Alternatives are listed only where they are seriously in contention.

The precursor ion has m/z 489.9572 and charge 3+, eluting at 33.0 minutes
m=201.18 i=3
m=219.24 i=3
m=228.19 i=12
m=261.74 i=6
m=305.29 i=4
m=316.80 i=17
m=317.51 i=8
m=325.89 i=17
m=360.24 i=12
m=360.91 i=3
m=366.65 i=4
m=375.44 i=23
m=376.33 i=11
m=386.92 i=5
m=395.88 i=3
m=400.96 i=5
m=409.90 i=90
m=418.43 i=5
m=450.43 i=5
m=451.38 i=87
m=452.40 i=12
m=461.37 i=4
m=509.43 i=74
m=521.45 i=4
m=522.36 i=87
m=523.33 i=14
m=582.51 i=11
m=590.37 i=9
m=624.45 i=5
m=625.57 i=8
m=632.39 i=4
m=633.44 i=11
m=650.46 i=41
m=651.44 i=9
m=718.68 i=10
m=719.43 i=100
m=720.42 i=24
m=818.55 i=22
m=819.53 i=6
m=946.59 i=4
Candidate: (+304.21)-GDLEVQAK(+304.21) [99%]
Chemical formula: C50[13C]14H110N16[15N]2O20 | Theoretical neutral mass: 1466.8554 Da | Precursor mass error: -3.8 ppm | Precursor neutral mass: 1466.850 Da | Residues the ladder does not order: G1-L3
What each peak is: y2(2+) = 261.74, y3(2+) = 325.89, b4(2+) = 360.24, y4(2+) = 375.44, b5-H2O(2+) = 400.96, b5(2+) = 409.90, y1 = 451.38, y1 isotope = 452.40, b7(2+) = 509.43, y2 = 522.36, y2 isotope = 523.33, b3 = 590.37, y3-H2O = 632.39, y3-NH3 = 633.44, y3 = 650.46, y3 isotope = 651.44, b4 = 719.43, b4 isotope = 720.42, b5 = 818.55, b5 isotope = 819.53, b6 = 946.59

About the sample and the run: The specimen is from Rattus rattus. Sample conditions: material: INS-1E insulinoma cells; strain: INS-1E. Proteins were cut into peptides with trypsin. Instrument and fragmentation method: LTQ Orbitrap Velos, CID. Fragment m/z values are accurate only to about 0.5.